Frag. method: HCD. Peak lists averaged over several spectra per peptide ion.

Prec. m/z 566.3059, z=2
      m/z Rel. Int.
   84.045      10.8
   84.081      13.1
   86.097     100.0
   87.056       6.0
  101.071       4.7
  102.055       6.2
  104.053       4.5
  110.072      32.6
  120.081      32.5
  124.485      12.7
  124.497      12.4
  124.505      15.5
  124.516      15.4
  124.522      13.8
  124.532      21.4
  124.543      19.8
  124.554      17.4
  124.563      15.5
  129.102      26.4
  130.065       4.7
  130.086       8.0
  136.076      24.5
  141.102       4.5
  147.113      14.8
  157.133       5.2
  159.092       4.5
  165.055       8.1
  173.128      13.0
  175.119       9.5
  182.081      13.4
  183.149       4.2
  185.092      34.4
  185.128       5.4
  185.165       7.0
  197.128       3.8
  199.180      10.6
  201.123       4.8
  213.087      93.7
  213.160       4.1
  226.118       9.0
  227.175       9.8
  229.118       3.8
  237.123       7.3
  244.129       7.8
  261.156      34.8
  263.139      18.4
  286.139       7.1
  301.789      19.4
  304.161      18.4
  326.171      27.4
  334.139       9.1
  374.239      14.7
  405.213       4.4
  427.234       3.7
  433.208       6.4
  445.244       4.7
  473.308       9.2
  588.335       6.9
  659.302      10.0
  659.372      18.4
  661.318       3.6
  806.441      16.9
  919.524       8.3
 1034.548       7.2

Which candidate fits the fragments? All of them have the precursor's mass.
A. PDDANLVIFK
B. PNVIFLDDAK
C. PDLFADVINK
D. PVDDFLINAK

C fits best. Looking at matched b and y ions, we get 4 for A, 2 for B, 12 for C and 3 for D.

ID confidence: firm
Ion assignments:
imm K-NH3: 84.081
imm L/I: 86.097
imm N: 87.056
imm F: 120.081
y1-H2O: 129.102
y1-NH3: 130.086
y1: 147.113
a2: 185.092
internal-VI-CO: 185.165
internal-DL-CO: 201.123
b2: 213.087
internal-VI: 213.160
internal-DL: 229.118
y2-NH3: 244.129
y2: 261.156
internal-ADV: 286.139
b3: 326.171
internal-FAD: 334.139
y3: 374.239
internal-FADV: 433.208
y4: 473.308
y5: 588.335
b6: 659.302
y6: 659.372
y7: 806.441
y8: 919.524
y9: 1034.548